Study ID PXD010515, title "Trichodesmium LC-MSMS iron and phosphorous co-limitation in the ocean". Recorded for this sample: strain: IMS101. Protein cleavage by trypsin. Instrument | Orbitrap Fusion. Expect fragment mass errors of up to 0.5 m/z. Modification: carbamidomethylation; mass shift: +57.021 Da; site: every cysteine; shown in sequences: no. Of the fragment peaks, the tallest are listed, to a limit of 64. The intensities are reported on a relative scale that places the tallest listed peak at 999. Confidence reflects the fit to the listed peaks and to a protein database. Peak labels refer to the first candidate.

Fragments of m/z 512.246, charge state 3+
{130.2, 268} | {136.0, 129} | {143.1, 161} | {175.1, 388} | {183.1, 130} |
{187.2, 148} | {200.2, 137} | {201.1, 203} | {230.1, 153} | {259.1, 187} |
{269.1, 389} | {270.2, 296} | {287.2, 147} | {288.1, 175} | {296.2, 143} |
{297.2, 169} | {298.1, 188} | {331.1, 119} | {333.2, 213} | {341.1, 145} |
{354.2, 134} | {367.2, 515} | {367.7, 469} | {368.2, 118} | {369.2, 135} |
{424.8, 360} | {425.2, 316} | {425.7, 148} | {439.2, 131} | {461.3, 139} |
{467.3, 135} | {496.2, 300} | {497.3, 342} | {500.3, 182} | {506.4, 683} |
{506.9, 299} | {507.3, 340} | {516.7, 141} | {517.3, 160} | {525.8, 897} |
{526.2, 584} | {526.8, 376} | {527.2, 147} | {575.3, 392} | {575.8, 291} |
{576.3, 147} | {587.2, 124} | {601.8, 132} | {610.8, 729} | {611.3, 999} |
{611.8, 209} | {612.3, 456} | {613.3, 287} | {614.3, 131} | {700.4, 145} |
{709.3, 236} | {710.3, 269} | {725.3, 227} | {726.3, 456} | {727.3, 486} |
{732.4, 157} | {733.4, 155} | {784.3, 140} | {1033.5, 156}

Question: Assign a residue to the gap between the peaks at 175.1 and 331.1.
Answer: Gap: 156.0 | Match: arginine (R) | Residue mass: 156.1

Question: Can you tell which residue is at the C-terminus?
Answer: It is arginine (R).

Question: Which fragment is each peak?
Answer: 611.3 (y11++), 525.8 (y9++), 506.4 (p-H2O+++), 367.2 (y6++), 575.3 (y10++), 175.1 (y1), 424.8 (y7++), 298.1 (b2-NH3), 259.1 (y4++), 500.3 (y4-NH3), 297.2 (b2-H2O), 517.3 (y4), 287.2 (a2), 784.3 (b7-H2O), 369.2 (b3-NH3), 467.3 (b4-H2O), 331.1 (y2)

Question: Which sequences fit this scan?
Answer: {"QWAVSDDSESVRR": "almost certain, 99%"}

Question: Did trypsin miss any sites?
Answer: 1 found, after R12.

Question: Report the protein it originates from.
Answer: Putative signal transduction protein with Nacht domain (Tery_2632, Q111J7), residues 896 to 908.